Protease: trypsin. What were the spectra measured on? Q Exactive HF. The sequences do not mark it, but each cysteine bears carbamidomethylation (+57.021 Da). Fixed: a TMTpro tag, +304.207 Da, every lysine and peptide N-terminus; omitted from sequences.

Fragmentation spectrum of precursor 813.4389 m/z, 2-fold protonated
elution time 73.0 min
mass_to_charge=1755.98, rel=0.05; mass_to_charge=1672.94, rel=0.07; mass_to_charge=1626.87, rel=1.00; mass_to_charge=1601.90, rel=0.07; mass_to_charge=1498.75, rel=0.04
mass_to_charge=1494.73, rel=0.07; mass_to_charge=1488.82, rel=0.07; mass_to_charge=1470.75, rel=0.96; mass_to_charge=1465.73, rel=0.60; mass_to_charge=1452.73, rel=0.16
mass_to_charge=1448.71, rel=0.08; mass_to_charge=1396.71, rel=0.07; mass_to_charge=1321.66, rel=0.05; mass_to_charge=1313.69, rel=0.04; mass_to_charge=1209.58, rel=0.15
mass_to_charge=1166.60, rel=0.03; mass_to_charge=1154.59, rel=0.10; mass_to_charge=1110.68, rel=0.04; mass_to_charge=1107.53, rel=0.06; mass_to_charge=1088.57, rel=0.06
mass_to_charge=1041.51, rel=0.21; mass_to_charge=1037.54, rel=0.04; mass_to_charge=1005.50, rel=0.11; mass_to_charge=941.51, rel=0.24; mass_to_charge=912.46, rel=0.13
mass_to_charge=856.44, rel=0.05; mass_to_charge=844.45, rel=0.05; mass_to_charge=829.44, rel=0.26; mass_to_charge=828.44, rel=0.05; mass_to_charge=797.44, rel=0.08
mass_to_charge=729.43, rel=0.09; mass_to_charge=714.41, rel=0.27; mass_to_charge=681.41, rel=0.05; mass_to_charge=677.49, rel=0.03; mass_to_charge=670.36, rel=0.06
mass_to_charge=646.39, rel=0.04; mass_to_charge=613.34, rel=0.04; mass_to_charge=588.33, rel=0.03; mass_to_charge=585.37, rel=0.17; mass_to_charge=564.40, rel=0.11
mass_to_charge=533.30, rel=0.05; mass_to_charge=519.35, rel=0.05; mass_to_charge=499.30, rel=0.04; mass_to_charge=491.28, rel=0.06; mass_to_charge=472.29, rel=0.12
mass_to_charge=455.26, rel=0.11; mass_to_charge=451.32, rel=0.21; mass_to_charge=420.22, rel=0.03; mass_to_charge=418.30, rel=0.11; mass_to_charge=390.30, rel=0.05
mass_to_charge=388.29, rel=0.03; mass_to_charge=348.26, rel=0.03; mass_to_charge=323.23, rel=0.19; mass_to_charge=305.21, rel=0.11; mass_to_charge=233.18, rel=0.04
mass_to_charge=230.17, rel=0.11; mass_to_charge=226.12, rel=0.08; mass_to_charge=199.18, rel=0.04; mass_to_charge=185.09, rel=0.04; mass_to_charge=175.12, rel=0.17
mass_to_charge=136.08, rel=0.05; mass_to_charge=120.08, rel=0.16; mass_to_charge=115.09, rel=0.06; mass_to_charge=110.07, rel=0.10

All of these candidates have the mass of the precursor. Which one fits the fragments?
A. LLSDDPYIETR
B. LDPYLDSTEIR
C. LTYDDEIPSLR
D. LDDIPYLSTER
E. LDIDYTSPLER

Candidate C.

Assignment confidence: high
Peak identities: 714.41 (y6), 829.44 (y7), 1041.51 (b6), 585.37 (y5), 175.12 (y1), 912.46 (b5), 472.29 (y4), 418.30 (b1), 305.21 (whole tag), 455.26 (y4-NH3), 1154.59 (b7), 797.44 (b4), 1107.53 (y9), 519.35 (b2), 136.08 (Y immonium), 390.30 (a1)